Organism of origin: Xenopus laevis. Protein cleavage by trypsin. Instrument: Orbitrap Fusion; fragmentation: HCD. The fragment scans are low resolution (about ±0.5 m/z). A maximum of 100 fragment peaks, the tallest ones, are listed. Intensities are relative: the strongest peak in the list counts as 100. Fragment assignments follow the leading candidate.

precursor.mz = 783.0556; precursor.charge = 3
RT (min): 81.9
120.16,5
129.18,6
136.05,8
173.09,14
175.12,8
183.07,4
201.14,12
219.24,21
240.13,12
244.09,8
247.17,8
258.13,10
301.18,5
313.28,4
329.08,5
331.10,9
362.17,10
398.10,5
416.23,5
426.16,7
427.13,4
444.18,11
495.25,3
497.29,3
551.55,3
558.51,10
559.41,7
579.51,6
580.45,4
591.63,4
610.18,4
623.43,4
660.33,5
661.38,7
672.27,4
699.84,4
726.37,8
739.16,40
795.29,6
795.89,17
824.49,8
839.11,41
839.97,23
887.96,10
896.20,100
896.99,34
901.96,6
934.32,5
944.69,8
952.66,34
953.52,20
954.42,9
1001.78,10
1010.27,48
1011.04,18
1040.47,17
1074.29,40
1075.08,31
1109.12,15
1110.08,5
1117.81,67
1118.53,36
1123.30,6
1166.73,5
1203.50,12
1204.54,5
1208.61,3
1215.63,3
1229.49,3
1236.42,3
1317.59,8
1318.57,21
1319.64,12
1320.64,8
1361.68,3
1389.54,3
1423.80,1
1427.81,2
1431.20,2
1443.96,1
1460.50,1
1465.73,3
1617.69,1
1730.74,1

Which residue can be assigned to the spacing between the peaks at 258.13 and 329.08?
Here the gap is 70.95, a match for alanine (A) with its residue mass of 71.04.

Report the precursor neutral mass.
Subtract 1.00728 from the m/z and multiply the result by 3: 2346.145 Da.

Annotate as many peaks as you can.
175.12 → y1 +R
623.43 → y11++
739.16 → y13++ +CQ
795.89 → y14++ +I
839.11 → y15++ +S
896.20 → y16++ +N
952.66 → y17++ +I
1010.27 → y18++ +D
1074.29 → y20++ +GA
1117.81 → y21++ +S
201.14 → b2 +IS
258.13 → b3 +G
329.08 → b4 +A
444.18 → b5 +D
726.37 → y6-H2O
183.07 → b2-H2O
240.13 → b3-H2O
426.16 → b5-H2O
173.09 → a2
301.18 → a4

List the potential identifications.
1) ISGADINSICQEAGMLAVRENR: almost certain

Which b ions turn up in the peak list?
b2, b3, b4 and b5.

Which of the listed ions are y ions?
y1, y11, y13, y14, y15, y16, y17, y18, y20 and y21.

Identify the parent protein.
26S proteasome regulatory subunit 6B (LOC121396601, A0A8J1LDM2), residues 377 to 398 (other genes whose proteins hold it: 2).

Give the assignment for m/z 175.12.
For m/z 175.12, the assignment is y1: the last residue (R), charge 1+.